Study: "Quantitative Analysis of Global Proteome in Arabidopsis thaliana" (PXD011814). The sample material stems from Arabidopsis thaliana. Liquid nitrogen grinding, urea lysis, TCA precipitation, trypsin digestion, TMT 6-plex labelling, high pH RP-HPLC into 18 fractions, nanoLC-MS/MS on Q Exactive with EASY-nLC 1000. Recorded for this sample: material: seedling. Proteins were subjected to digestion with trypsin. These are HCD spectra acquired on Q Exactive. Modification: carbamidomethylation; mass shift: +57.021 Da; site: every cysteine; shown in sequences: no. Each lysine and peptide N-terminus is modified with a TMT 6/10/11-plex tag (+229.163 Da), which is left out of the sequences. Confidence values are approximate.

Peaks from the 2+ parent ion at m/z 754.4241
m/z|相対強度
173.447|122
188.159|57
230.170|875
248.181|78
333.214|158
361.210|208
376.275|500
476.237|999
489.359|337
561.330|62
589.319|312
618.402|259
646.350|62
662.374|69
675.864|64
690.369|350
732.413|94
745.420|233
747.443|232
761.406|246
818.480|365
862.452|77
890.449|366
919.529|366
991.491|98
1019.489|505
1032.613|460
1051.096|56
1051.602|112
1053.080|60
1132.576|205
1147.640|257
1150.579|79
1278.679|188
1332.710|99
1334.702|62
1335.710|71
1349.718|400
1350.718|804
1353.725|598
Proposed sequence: MDLTAEELK
Match probability: 99%
Not ruled out: none in contention
Modifications: only the fixed ones
Chemical formula: C60[13C]8H116N12[15N]2O21S
Theoretical neutral mass: 1506.8369 Da
Precursor error: -2.2 ppm
Share of listed intensity explained: 71%
Neutral mass: 1506.834 Da
Order not fixed by the main ion series: none
Fragment assignments:
| m/z | ion |
|---|---|
| 230.170 | whole tag |
| 333.214 | a1+ |
| 361.210 | b1+ |
| 376.275 | y1+ |
| 476.237 | b2+ |
| 489.359 | y2+ |
| 561.330 | a3+ |
| 589.319 | b3+ |
| 618.402 | y3+ |
| 662.374 | a4+ |
| 690.369 | b4+ |
| 745.420 | parent-H2O++ |
| 747.443 | y4+ |
| 761.406 | b5+ |
| 818.480 | y5+ |
| 862.452 | a6+ |
| 890.449 | b6+ |
| 919.529 | y6+ |
| 991.491 | a7+ |
| 1019.489 | b7+ |
| 1032.613 | y7+ |
| 1132.576 | b8+ |
| 1147.640 | y8+ |